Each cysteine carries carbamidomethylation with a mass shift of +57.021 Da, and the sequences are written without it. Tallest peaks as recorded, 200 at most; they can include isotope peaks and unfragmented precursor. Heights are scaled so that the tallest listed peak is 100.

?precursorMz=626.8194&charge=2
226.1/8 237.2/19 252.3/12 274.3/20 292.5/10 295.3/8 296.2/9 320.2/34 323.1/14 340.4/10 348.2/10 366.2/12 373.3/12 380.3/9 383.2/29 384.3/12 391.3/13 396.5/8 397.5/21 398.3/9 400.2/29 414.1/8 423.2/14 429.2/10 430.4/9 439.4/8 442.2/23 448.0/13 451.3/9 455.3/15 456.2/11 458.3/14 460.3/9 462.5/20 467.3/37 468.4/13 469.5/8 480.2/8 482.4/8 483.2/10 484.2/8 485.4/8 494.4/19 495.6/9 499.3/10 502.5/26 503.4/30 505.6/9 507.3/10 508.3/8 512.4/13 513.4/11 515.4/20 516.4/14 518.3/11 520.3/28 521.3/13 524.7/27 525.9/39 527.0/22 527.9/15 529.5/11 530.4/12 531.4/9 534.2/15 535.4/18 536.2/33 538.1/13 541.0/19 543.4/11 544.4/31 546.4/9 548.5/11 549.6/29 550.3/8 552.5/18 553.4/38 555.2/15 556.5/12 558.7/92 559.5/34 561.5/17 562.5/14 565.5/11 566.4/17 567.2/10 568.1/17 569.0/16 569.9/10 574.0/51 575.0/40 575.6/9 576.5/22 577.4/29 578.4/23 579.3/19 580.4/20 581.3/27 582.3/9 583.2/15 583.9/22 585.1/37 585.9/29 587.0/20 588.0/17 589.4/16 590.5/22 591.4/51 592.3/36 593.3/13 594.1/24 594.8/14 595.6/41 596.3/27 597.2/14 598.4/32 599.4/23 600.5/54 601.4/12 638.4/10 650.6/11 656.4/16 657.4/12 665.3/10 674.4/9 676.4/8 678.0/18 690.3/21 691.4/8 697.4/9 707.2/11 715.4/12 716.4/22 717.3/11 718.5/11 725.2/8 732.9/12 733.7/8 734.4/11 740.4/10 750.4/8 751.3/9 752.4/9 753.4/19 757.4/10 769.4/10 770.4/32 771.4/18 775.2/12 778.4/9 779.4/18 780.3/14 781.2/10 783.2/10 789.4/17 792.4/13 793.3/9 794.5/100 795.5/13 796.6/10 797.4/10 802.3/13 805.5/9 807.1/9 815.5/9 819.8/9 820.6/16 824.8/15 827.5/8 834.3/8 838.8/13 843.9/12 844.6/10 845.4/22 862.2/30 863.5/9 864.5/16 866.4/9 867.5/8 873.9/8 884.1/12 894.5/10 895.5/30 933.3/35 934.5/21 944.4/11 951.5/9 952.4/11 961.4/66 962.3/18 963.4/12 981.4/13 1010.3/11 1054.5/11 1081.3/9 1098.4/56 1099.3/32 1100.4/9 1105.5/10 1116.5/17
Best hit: FGDYNK[Label:13C(6)15N(2)]EVHK[Label:13C(6)15N(2)]
Match probability: 99%
Mass error: +1.9 ppm
Share of listed intensity explained: 14%
Source protein: Ezrin (EZR, P15311)
Residues: 134-143
Protein's organism: Homo sapiens
Measured neutral mass: 1251.624 Da
Annotated peaks: 320.2 [b(3)], 391.3 [y(3)], 467.3 [y(7)++], 520.3 [y(4)], 521.3 [y(4) isotope], 553.4 [y(9)++], 656.4 [y(5)], 770.4 [y(6)], 771.4 [y(6) isotope], 834.3 [a(7)], 933.3 [y(7)], 934.5 [y(7) isotope], 961.4 [b(8)], 962.3 [b(8) isotope], 1098.4 [b(9)], 1099.3 [b(9) isotope], 1105.5 [y(9)]

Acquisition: The sample was sourced from Homo sapiens. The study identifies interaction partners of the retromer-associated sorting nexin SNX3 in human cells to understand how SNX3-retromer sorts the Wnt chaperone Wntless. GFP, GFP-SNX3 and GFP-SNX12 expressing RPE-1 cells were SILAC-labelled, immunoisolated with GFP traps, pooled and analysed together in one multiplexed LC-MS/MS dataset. Sample details: strain: RPE-1; material: cell lysate; extract: GFP nanotrap immunoprecipitation; silac channels: GFP (light), GFP-SNX3 (medium), GFP-SNX12 (heavy). The peptides result from digestion with trypsin. The instrument in this experiment was LTQ Orbitrap Velos; ions were fragmented by CID. Fragment tolerance: 0.5 m/z.